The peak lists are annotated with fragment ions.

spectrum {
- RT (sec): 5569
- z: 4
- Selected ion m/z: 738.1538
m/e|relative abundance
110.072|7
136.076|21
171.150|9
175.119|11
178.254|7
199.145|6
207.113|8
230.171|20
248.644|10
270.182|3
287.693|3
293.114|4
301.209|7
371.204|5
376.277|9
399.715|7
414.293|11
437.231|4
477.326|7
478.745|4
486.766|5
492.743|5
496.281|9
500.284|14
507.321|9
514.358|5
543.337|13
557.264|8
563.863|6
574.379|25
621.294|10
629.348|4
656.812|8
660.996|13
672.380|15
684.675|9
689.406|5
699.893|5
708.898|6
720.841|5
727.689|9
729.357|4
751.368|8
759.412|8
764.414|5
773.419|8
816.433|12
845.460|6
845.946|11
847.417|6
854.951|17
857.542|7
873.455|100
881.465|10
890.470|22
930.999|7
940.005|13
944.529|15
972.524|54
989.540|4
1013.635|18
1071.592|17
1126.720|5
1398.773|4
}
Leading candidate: no confident match

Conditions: Sample organism: Desulfitobacterium hafniense DCB-2. Sample conditions: strain: DCB-2; material: cells; extract: OFF-Gel peptide fraction; fraction: 02. Proteolysis was carried out with trypsin. These are HCD spectra acquired on Orbitrap Fusion Lumos.